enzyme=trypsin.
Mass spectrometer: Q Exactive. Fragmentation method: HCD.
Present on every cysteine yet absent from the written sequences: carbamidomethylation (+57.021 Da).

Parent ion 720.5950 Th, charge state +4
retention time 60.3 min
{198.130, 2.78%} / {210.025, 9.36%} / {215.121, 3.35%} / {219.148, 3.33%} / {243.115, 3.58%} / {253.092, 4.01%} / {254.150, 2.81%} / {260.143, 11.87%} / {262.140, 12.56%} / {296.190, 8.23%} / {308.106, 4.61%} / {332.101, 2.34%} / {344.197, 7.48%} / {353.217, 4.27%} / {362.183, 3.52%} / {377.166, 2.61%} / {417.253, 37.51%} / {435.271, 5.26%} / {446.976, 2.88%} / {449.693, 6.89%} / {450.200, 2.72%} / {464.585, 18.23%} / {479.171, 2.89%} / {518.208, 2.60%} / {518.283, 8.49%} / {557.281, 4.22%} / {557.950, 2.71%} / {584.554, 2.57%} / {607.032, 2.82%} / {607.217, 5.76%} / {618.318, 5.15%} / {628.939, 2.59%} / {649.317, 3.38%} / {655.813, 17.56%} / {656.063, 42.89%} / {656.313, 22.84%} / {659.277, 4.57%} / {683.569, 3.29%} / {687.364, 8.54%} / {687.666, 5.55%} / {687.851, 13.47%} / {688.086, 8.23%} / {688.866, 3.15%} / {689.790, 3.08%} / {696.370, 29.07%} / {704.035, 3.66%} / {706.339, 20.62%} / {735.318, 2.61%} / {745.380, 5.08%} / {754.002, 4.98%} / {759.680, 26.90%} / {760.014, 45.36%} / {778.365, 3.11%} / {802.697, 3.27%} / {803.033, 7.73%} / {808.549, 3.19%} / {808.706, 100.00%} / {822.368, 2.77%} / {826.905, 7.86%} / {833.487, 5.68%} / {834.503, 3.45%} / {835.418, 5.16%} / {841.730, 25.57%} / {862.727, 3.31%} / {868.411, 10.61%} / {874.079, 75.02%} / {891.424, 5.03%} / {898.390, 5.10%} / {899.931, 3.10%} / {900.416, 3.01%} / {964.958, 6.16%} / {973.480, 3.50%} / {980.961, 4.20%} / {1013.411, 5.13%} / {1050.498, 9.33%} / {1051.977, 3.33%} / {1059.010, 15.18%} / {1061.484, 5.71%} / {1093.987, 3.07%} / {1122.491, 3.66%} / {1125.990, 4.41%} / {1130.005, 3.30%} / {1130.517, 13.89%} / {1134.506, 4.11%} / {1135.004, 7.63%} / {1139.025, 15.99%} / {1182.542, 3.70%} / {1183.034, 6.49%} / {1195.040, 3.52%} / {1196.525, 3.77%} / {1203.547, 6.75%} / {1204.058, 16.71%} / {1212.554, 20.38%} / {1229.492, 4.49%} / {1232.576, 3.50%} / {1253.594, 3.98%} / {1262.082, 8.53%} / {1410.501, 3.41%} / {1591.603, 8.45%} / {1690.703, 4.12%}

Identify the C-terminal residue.
Arginine (R).

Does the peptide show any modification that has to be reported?
No modification to report.

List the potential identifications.
MKPVFCGNFEYDARESDLERLFR (99%)

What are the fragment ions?
m/z 435.271: y3
m/z 296.190: y4^2
m/z 833.487: y6
m/z 417.253: y6^2
m/z 518.283: y8^2
m/z 696.370: y11^2
m/z 464.585: y11^3
m/z 835.418: y13^2
m/z 557.281: y13^3
m/z 899.931: y14^2
m/z 973.480: y15^2
m/z 649.317: y15^3
m/z 1059.010: y17^2
m/z 706.339: y17^3
m/z 1139.025: y18^2
m/z 759.680: y18^3
m/z 1212.554: y19^2
m/z 808.706: y19^3
m/z 1262.082: y20^2
m/z 841.730: y20^3
m/z 874.079: y21^3
m/z 655.813: y21^4
m/z 260.143: b2
m/z 687.364: y11-H2O^2
m/z 687.851: y11-NH3^2
m/z 745.380: y12-NH3^2
m/z 826.905: y13-NH3^2
m/z 891.424: y14-NH3^2
m/z 964.958: y15-NH3^2
m/z 1050.498: y17-NH3^2
m/z 1130.005: y18-H2O^2
m/z 1130.517: y18-NH3^2
m/z 1203.547: y19-H2O^2
m/z 1204.058: y19-NH3^2
m/z 243.115: b2-NH3
m/z 308.106: int. FC
m/z 332.101: int. CGN
m/z 344.197: int. PVF
m/z 479.171: int. FCGN
m/z 656.063: y21^4 iso1
m/z 656.313: y21^4 iso2
m/z 760.014: y18^3 iso1